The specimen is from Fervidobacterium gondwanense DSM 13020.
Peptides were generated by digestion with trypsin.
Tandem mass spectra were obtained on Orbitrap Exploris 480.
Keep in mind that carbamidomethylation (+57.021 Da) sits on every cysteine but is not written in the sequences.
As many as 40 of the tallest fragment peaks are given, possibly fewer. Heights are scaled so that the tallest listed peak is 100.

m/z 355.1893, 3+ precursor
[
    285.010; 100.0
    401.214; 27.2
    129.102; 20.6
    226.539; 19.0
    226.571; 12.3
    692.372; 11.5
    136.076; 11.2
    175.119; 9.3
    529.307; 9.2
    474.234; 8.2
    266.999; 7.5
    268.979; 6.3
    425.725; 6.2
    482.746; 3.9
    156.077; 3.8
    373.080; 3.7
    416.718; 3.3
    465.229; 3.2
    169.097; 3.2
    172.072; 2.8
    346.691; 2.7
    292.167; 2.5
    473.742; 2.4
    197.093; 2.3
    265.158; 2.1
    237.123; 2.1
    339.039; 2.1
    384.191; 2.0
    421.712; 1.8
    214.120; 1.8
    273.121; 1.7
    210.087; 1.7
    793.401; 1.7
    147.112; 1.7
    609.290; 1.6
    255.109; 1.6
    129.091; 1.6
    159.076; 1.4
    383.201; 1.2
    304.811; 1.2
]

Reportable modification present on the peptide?
Modifications to report: none.

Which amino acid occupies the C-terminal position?
R (arginine).

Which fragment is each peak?
401.214 is y3; 692.372 is y5; 136.076 is immonium Y; 175.119 is y1; 529.307 is y4; 474.234 is y8-NH3 2+; 425.725 is y7 2+; 482.746 is y8 2+; 416.718 is y7-H2O 2+; 346.691 is y5 2+; 473.742 is y8-H2O 2+; 197.093 is b2-NH3; 265.158 is y4 2+; 384.191 is y3-NH3; 214.120 is b2; 273.121 is internal NGT; 255.109 is internal NGT-H2O; 383.201 is y3-H2O

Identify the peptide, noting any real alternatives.
VNGTYKPER
Est. probability: 0.99
Also possible: none found

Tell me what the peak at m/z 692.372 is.
For m/z 692.372, the assignment is y5: the last 5 residues (YKPER), charge 1+.

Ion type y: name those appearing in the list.
y1, y3, y4, y5, y7 and y8.

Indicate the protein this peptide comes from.
Uncharacterized conserved protein, DUF1015 family (SAMN02745226_00796, A0A1M7SDN8), residues 282 to 290.